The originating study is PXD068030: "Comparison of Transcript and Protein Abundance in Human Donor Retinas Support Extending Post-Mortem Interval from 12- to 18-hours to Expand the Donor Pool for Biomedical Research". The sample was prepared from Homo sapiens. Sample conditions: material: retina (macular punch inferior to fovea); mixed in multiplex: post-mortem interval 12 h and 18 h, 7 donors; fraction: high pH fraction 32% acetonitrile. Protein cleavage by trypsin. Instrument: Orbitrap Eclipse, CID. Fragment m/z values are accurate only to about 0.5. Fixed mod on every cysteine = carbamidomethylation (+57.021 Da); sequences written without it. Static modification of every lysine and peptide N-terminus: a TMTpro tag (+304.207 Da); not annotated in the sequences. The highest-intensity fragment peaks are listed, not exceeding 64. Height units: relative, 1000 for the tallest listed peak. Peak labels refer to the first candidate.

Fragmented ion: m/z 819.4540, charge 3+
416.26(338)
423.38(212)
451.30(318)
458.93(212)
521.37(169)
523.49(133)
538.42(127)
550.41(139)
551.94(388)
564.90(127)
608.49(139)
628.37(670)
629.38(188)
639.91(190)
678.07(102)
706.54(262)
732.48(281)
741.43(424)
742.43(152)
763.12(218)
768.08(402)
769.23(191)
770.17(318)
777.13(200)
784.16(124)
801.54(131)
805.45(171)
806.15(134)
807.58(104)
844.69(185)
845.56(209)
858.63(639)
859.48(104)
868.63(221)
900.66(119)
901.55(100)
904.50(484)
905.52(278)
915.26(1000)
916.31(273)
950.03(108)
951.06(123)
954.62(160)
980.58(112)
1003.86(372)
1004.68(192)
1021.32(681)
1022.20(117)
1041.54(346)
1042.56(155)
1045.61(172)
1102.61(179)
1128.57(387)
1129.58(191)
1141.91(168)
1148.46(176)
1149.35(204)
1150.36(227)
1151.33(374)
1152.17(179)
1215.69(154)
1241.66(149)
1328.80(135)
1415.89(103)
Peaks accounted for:
416.26: y3 +LQR
628.37: y5 +PD
741.43: y6 +L
904.50: y7 +Y
1041.54: y8 +H
521.37: y8^2
1128.57: y9 +S
564.90: y9^2
1241.66: y10 +L
678.07: y11^2 +L
706.54: y12^2 +G
732.48: b4
845.56: b5 +L
1045.61: b7 +AE
1102.61: b8 +G
551.94: b8^2
1215.69: b9 +L
608.49: b9^2
1328.80: b10 +L
1415.89: b11 +S
777.13: b12^2 +H
858.63: b13^2 +Y
915.26: b14^2 +L
1021.32: b16^2 +PD
1141.91: b18^2 +LQ
768.08: b12-18^2
954.62: b15-18^2
629.38: y5+i
742.43: y6+i
905.52: y7+i
1042.56: y8+i
1129.58: y9+i
Top candidate: AVEQLAEGLLSHYLPDLQR, almost certain
Modified residues: only the fixed ones
Chemical formula: C104[13C]7H179N27[15N]2O33
Monoisotopic mass: 2455.3396 Da
Source protein: Biogenesis of lysosome-related organelles complex 1 subunit 6 (BLOC1S6, Q9UL45)
Order not shown by the fragments: A1-Q4, A6-E7, P15-D16, L17-Q18